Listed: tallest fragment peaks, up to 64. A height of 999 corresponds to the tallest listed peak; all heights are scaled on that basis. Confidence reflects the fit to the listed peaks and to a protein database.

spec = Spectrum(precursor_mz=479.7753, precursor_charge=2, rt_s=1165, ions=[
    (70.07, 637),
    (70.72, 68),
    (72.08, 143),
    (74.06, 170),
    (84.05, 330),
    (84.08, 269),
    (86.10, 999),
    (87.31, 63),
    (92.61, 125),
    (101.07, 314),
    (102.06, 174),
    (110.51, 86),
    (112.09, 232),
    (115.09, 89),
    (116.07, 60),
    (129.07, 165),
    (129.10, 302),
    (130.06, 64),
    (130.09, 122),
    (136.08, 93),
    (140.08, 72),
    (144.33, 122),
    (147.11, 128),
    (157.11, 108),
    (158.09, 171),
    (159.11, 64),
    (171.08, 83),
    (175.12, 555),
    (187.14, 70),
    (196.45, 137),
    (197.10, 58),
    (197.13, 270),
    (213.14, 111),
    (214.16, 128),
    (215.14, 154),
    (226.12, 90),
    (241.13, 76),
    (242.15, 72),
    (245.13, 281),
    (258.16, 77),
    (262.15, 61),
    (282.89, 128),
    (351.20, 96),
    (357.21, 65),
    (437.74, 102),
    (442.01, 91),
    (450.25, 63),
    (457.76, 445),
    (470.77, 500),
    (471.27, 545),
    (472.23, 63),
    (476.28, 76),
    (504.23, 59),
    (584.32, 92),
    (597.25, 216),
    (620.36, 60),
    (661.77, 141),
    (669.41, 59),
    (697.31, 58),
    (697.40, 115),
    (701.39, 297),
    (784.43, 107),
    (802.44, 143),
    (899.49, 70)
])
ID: RTPQTLSR (almost certain)
Species: Sparus aurata
Measured neutral mass: 957.536 Da
Stretches of unproven order: P3-Q4
Fragment annotation: [(175.12, "y1"), (262.15, "y2"), (476.28, "y4"), (701.39, "y6"), (351.20, "y6²⁺"), (802.44, "y7"), (258.16, "b2"), (584.32, "b5"), (697.40, "b6"), (784.43, "b7"), (157.11, "y1-H2O"), (158.09, "y1-NH3"), (245.13, "y2-NH3"), (241.13, "b2-NH3"), (669.41, "a6"), (470.77, "prec-H2O²⁺"), (471.27, "prec-NH3²⁺"), (187.14, "internal TL-CO"), (197.13, "internal TL-H2O"), (215.14, "internal TL"), (226.12, "internal PQ"), (70.07, "Imm-P"), (74.06, "Imm-T"), (84.05, "Imm-Q-NH3"), (86.10, "Imm-L/I"), (101.07, "Imm-Q"), (112.09, "Imm-R-NH3")]

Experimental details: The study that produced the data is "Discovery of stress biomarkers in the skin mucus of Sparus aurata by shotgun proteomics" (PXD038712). The sample under study is from Sparus aurata. Conditions of this sample: material: skin mucus; treatment: hypoxia. Proteolytic enzyme: trypsin. Recorded on Q Exactive.